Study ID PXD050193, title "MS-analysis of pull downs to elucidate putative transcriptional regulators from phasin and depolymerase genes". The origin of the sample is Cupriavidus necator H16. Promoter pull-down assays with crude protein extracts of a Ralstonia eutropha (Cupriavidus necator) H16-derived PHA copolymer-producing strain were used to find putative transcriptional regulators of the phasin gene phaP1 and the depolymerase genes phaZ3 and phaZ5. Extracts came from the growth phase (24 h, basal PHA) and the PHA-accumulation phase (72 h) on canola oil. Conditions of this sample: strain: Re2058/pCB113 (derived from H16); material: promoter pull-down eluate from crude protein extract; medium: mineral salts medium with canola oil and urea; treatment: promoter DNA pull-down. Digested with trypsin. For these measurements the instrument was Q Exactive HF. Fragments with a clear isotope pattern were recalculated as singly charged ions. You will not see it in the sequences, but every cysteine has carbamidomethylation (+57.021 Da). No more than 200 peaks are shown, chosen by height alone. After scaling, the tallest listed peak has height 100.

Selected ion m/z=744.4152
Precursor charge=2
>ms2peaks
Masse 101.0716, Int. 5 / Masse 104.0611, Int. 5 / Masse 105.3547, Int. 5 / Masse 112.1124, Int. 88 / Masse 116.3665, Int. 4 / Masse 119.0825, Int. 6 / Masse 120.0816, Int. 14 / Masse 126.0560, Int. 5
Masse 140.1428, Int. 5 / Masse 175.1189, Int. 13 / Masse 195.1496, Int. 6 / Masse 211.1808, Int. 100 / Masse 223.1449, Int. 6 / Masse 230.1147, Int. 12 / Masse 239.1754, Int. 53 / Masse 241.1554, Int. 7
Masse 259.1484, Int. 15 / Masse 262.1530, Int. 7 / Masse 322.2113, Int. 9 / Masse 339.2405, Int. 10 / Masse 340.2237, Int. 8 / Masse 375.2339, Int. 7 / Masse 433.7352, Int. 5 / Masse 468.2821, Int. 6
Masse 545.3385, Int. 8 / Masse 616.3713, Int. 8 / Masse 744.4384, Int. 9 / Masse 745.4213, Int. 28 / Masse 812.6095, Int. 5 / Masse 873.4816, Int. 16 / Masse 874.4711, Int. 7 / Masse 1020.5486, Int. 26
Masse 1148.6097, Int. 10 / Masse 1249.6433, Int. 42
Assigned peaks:
175.1189 → y1
262.1530 → y2
375.2339 → y3
545.3385 → y5
616.3713 → y6
873.4816 → y8
1020.5486 → y9
1148.6097 → y10
1249.6433 → y11
239.1754 → b2
340.2237 → b3
468.2821 → b4
322.2113 → b3-H2O
211.1808 → a2
230.1147 → internal TQ
101.0716 → Q immonium
120.0816 → F immonium
Best candidate: (+26.02)-VLTQFEQAGLLSR 65%
Measured neutral mass: 1486.816 Da